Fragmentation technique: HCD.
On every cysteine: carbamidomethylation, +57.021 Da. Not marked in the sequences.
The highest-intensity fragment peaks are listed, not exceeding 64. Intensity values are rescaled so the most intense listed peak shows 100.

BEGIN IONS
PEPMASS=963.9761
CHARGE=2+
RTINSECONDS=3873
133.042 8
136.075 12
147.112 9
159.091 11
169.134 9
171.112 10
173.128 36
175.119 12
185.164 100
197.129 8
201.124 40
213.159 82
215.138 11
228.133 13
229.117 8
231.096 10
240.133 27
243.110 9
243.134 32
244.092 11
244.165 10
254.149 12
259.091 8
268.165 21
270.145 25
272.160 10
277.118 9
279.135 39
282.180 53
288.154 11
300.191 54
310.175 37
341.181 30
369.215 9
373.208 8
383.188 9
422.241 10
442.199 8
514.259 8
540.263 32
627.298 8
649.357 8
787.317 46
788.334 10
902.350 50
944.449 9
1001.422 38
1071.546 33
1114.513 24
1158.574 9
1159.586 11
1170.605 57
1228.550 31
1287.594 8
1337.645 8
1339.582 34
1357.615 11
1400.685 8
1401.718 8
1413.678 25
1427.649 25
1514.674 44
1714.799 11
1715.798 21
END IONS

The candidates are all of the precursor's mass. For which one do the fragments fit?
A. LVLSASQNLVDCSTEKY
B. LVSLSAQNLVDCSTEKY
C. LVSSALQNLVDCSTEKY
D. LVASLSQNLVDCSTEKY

Candidate B: LVSLSAQNLVDCSTEKY.

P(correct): 99%
Labelled peaks: 133.04 [imm(C(cam))], 136.08 [imm(Y)], 173.13 [int(SL-CO)], 185.16 [a2], 201.12 [int(SL)], 213.16 [b2], 228.13 [int(NL)], 231.10 [int(TE)], 254.15 [int(LSA-H2O)], 270.15 [int(SLS-H2O)], 272.16 [int(LSA)], 282.18 [b3-H2O], 288.15 [int(SLS)], 300.19 [b3], 310.18 [y2], 540.26 [y4], 627.30 [y5], 787.32 [y6], 902.35 [y7], 1001.42 [y8], 1114.51 [y9], 1228.55 [y10], 1339.58 [y11-NH3], 1427.65 [y12], 1514.67 [y13], 1714.80 [y15], 1715.80 [y15 iso1]